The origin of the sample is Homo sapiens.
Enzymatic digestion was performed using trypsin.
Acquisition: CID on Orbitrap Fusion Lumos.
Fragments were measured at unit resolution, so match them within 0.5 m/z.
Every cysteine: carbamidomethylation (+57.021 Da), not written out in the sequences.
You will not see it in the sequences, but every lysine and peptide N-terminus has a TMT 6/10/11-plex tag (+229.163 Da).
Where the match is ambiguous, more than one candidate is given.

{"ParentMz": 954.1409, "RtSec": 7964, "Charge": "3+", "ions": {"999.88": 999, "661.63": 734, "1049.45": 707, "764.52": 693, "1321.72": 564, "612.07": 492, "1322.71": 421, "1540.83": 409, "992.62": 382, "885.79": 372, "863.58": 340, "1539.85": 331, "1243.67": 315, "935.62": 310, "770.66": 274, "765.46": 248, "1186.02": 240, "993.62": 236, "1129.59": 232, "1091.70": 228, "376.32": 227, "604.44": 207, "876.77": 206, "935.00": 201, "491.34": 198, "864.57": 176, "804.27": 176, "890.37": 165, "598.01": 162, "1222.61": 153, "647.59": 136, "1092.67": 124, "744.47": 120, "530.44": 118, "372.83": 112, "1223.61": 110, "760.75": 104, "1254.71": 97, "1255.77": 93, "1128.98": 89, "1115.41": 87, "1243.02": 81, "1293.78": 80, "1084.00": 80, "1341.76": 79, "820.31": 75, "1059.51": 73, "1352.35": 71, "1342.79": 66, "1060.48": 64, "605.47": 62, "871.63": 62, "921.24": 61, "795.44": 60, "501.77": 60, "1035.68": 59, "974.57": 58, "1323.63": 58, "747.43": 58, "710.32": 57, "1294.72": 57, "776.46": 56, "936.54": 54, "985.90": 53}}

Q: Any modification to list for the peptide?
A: Modifications to report: none.

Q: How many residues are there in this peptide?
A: 20 residues in total.

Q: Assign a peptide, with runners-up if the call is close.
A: RNEDEEGYVPTSYVEVCLDK
Estimated confidence: high

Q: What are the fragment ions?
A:
| m/z | ion |
|---|---|
| 999.88 | b15++ |
| 661.63 | b9++ |
| 1049.45 | b16++ |
| 764.52 | y4+ |
| 1321.72 | b9+ |
| 612.07 | b8++ |
| 1322.71 | b9+ isotope |
| 992.62 | y6+ |
| 885.79 | b13++ |
| 863.58 | y5+ |
| 1539.85 | y11+ |
| 770.66 | y11++ |
| 765.46 | y4+ isotope |
| 1186.02 | b18++ |
| 993.62 | y6+ isotope |
| 1091.70 | y7+ |
| 376.32 | y1+ |
| 604.44 | y3+ |
| 935.00 | b14++ |
| 491.34 | y2+ |
| 864.57 | y5+ isotope |
| 804.27 | b12++ |
| 1222.61 | b8+ |
| 1092.67 | y7+ isotope |
| 744.47 | b4+ |
| 530.44 | b7++ |
| 372.83 | b4++ |
| 1223.61 | b8+ isotope |
| 760.75 | b11++ |
| 1254.71 | y8+ |
| 1255.77 | y8+ isotope |
| 1128.98 | b17++ |
| 1243.02 | b19++ |
| 1293.78 | a9+ |
| 1341.76 | y9+ |
| 820.31 | y12++ |
| 1059.51 | b7+ |
| 1342.79 | y9+ isotope |
| 605.47 | y3+ isotope |
| 921.24 | y14-H2O++ |
| 501.77 | b6++ |
| 747.43 | y4-NH3+ |

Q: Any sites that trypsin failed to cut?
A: 1 in total, after R1.

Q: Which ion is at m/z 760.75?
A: The signal at m/z 760.75 corresponds to b11++, namely the first 11 residues (RNEDEEGYVPT), charge 2+.

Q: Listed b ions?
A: b4, b6, b7, b8, b9, b11, b12, b13, b14, b15, b16, b17, b18 and b19.

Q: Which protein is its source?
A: Formin-binding protein 1 (FNBP1, Q96RU3), residues 593 to 612.